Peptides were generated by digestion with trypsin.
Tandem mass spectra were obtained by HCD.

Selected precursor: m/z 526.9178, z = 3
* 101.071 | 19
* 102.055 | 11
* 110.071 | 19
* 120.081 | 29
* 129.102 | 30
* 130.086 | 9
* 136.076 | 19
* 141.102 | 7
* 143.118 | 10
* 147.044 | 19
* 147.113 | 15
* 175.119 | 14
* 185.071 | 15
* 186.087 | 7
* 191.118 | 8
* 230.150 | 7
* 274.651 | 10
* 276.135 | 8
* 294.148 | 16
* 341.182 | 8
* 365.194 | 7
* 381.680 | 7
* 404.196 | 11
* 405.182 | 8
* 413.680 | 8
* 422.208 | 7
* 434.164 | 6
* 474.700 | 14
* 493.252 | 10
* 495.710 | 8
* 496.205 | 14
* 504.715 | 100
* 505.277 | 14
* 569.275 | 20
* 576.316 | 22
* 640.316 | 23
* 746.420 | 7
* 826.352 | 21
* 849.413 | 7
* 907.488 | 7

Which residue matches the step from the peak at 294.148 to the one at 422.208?
Spacing 128.060 -> glutamine (Q), residue mass 128.059.

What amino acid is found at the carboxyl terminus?
Lysine (K)

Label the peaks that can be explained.
y1 +K = 147.11, y2 +M[+15.9949] = 294.15, y3 +Q = 422.21, y4 +F = 569.28, y5 +A = 640.32, b3 +LNH = 365.19, b4 +Q = 493.25, b7 +M[+15.9949]EG = 826.35, b7++ = 413.68, y1-H2O = 129.10, y1-NH3 = 130.09, y2-CH4SO = 230.15, y3-H2O = 404.20, y3-NH3 = 405.18, y4-CH4SO = 505.28, y5-CH4SO = 576.32, y7-CH4SO = 746.42, immonium Q = 101.07, immonium E = 102.06, immonium H = 110.07, immonium F = 120.08

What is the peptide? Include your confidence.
{"LNHQM[+15.9949]EGLAFQM[+15.9949]K": 0.99}

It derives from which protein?
Apolipoprotein A-IV (Apoa4, P06728), residues 234 to 246.

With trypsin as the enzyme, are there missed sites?
Missed cleavages: none.

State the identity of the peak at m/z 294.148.
The signal at m/z 294.148 corresponds to y2, namely the last 2 residues (MK), charge 1+.